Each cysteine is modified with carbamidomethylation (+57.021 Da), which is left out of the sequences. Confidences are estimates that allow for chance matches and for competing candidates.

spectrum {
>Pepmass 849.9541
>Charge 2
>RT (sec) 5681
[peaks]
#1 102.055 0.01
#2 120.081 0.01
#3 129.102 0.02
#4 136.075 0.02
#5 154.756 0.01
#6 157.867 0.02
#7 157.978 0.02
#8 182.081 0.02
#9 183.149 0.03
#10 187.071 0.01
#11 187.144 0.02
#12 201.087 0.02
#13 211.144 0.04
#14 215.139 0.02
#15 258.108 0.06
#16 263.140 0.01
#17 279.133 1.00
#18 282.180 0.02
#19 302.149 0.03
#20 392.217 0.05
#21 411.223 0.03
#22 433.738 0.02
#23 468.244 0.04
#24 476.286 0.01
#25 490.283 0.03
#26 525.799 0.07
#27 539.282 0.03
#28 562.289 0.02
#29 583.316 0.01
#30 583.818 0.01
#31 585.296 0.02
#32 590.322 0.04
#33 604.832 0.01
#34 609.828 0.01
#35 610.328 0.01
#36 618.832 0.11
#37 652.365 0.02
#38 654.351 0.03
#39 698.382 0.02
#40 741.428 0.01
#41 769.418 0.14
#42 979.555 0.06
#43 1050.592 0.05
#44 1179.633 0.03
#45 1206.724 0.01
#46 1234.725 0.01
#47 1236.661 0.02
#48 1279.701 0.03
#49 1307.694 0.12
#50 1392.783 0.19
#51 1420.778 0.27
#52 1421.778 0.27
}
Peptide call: ADIERIAPLAEGALPY
Certainty: firm, 99%
PTMs: none
Calculated monoisotopic mass: 1697.8988 Da
Bonds covered: 12 of 15
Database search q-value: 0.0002
Protein's organism: Homo sapiens
Fragment ions: 102.055 immonium E | 136.075 immonium Y | 182.081 y1 | 183.149 int. PL-28 | 187.071 b2 | 201.087 int. AE | 211.144 int. PL | 258.108 int. AEG | 279.133 y2 | 282.180 int. IAP | 392.217 y3 | 411.223 int. PLAE | 433.738 b8^2 | 468.244 int. PLAEG | 490.283 b9^2 | 525.799 b10^2 | 539.282 int. PLAEGA | 585.296 b5 | 590.322 b11^2 | 609.828 b12-18^2 | 610.328 b12-18^2 13C | 618.832 b12^2 | 654.351 b13^2 | 698.382 b6 | 741.428 a7 | 769.418 b7 | 979.555 b9 | 1050.592 b10 | 1179.633 b11 | 1236.661 b12 | 1279.701 a13 | 1307.694 b13 | 1392.783 a14 | 1420.778 b14 | 1421.778 b14 13C

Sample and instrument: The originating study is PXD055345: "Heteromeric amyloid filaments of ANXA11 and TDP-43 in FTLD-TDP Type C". The sample was taken from Homo sapiens. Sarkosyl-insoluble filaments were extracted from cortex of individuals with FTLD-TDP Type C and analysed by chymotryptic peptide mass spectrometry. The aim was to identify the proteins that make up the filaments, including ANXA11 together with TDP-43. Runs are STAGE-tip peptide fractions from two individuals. Sample details: material: prefrontal cortex, sarkosyl-insoluble filament extract; clinical group: FTLD-TDP type C; extract: sarkosyl-insoluble, chymotrypsin digest; fraction: 4. Protein cleavage by chymotrypsin. Acquired on Q Exactive Plus with HCD.